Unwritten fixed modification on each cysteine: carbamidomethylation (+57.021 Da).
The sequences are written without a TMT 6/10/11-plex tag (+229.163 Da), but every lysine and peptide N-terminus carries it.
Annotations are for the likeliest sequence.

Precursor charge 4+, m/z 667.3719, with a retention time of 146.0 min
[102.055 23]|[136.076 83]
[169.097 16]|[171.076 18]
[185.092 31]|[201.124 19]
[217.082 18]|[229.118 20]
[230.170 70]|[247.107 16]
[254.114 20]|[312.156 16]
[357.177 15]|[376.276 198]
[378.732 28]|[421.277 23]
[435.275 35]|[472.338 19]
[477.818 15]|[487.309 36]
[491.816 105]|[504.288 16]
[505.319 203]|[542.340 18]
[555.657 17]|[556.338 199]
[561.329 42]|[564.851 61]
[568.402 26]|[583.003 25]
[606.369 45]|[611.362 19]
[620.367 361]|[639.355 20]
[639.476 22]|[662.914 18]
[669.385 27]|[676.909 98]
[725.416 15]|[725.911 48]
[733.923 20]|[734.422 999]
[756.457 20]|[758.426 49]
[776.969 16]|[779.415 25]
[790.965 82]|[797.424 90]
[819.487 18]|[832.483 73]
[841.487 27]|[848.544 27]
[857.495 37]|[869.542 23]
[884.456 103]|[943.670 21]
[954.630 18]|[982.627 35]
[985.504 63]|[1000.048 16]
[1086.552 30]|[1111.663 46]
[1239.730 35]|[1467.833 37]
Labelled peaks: [(376.276, "y1 +K"), (505.319, "y2 +E"), (797.424, "y4 +EY"), (884.456, "y5 +S"), (985.504, "y6 +T"), (1086.552, "y7 +T"), (756.457, "b4"), (378.732, "b4^2"), (869.542, "b5 +I"), (435.275, "b5^2"), (982.627, "b6 +I"), (491.816, "b6^2"), (1111.663, "b7 +E"), (556.338, "b7^2"), (1239.730, "b8 +Q"), (620.367, "b8^2"), (676.909, "b9^2 +L"), (1467.833, "b10 +D"), (734.422, "b10^2"), (790.965, "b11^2 +I"), (841.487, "b12^2 +T"), (1000.048, "b15^2 +TSE"), (487.309, "y2-18"), (779.415, "y4-18"), (611.362, "b8-18^2"), (725.416, "b10-18^2"), (725.911, "b10-17^2"), (832.483, "b12-18^2"), (954.630, "a6"), (201.124, "internal LD-28"), (217.082, "internal SE"), (229.118, "internal LD"), (357.177, "internal QLD"), (102.055, "Imm-E"), (136.076, "Imm-Y"), (230.170, "cleaved tag")]
Possible identities: {"RIQEIIEQLDITTSEYEK": "99%"}
PTMs: only the fixed ones
Formula: C112[13C]8H198N26[15N]2O39
Matched intensity: 83%
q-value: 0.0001
Protein: 60 kDa heat shock protein, mitochondrial (A0ABI7YC12)
Protein positions: 360-377
Measured neutral mass: 2665.458 Da

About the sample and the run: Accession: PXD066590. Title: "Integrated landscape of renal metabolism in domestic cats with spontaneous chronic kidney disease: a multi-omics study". The origin of the sample is Felis catus. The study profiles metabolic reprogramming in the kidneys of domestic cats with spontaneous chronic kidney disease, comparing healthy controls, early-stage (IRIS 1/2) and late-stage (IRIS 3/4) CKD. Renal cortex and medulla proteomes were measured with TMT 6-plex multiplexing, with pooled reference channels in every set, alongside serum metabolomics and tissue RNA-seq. Sample details: material: kidney medulla. Cleaved with trypsin. Spectra were acquired on Orbitrap Fusion Lumos.